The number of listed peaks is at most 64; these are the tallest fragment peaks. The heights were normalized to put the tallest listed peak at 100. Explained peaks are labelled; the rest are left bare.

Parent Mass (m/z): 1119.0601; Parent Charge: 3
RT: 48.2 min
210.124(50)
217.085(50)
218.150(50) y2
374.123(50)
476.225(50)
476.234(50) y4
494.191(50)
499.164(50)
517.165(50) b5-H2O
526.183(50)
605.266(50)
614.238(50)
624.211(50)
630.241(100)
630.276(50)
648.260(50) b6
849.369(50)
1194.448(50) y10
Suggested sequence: M(ox)GTNDLPET(ph)TDDEEGDDDDDDDEDEEEAK 25%; alternatively M(ox)GTNDLPETT(ph)DDEEGDDDDDDDEDEEEAK 25%; alternatively M(ox)GT(ph)NDLPETTDDEEGDDDDDDDEDEEEAK 5%
Observed mass: 3354.158 Da

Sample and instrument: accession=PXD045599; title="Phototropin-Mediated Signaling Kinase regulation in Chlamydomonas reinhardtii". Source species: Chlamydomonas reinhardtii. The digestion used trypsin. MS used: TripleTOF 5600.